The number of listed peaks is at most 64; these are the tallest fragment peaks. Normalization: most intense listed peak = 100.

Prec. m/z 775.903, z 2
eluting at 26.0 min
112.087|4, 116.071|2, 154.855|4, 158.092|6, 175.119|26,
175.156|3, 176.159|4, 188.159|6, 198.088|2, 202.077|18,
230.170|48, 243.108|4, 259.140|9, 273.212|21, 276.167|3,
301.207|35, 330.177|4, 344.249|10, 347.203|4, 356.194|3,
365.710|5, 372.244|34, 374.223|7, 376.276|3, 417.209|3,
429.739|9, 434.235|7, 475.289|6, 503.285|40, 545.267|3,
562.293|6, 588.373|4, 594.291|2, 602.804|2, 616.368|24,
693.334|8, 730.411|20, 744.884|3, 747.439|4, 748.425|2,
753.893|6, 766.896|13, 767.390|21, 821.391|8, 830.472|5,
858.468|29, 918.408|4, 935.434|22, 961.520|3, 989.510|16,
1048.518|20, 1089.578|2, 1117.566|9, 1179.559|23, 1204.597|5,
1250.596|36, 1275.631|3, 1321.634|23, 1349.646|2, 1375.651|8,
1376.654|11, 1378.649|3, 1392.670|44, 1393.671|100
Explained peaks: 175.119: y(1) +R, 276.167: y(2) +T, 347.203: y(3) +A, 434.235: y(4) +S, 562.293: y(5) +Q, 693.334: y(6) +M, 821.391: y(7) +Q, 935.434: y(8) +N, 1048.518: y(9) +L, 1179.559: y(10) +M, 1250.596: y(11) +A, 301.207: b(1) +[TMT6plex]-A, 372.244: b(2) +A, 503.285: b(3) +M, 616.368: b(4) +L, 730.411: b(5) +N, 858.468: b(6) +Q, 989.510: b(7) +M, 1117.566: b(8) +Q, 1204.597: b(9) +S, 1275.631: b(10) +A, 158.092: y(1)-17, 259.140: y(2)-17, 330.177: y(3)-17, 417.209: y(4)-17, 545.267: y(5)-17, 918.408: y(8)-17, 273.212: a(1), 344.249: a(2), 475.289: a(3), 588.373: a(4), 830.472: a(6), 961.520: a(7), 1089.578: a(8), 766.896: precursor-18(2+), 767.390: precursor-17(2+), 243.108: internal NQ, 356.194: internal LNQ, 112.087: imm R-17, 230.170: whole tag
Ranking:
#1 [TMT6plex]-AAMLNQMQSATR, probability 99%
Matched intensity: 67%
Bonds covered: 11 of 11
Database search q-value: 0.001
Neutral mass: 1549.791 Da

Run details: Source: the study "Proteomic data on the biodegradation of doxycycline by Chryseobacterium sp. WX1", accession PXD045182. The sample was taken from Chryseobacterium sp. P567. Cells lysed in 8 M urea/1% SDS with sonication, BCA quantified, reduced, alkylated, digested; peptides TMT-labelled, pooled, fractionated by high-pH C18 UPLC; fractions analysed on Orbitrap Exploris 480. Sample conditions: strain: WX1; material: cells; time: 24 h; medium: doxycycline degradation medium. Proteolytic enzyme: trypsin. Mass spectrometer Orbitrap Exploris 480, fragmentation HCD.